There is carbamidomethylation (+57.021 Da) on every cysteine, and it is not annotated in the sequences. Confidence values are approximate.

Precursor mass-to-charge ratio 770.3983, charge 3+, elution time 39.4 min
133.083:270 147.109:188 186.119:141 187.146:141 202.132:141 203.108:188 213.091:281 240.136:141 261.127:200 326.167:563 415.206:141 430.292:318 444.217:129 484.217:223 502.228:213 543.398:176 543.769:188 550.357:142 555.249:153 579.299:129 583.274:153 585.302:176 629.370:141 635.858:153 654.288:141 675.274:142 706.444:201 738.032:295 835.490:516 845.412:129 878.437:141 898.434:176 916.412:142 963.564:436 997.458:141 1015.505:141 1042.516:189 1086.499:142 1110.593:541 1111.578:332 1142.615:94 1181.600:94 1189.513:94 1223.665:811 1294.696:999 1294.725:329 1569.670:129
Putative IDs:
- ETLASIDDAVALM[+15.9949]QEYLAIVK	fairly high
Modified residues: oxidation on M13
Molecular formula: C102H169N23O35S
Intensity explained: 45%
Backbone bonds with an ion: 7 of 20
Residues the ladder does not order: E1-A9, Y16-K21
Labelled peaks: 213.091 = b2-18, 261.127 = LM[+15.9949] internal, 326.167 = b3-18, 706.444 = y6, 835.490 = y7, 916.412 = b9, 963.564 = y8, 1015.505 = b10, 1110.593 = y9, 1181.600 = b12-18, 1223.665 = y10, 1294.696 = y11

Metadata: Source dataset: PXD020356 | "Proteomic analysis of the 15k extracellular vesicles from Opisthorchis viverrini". The biological source of the sample is Opisthorchis viverrini. Sample conditions: material: extracellular vesicles pelleting at 15,000 g (microvesicles); extract: EV cargo (luminal) proteins. Peptides were generated by digestion with trypsin. The mass spectrometer used for acquisition was TripleTOF 6600.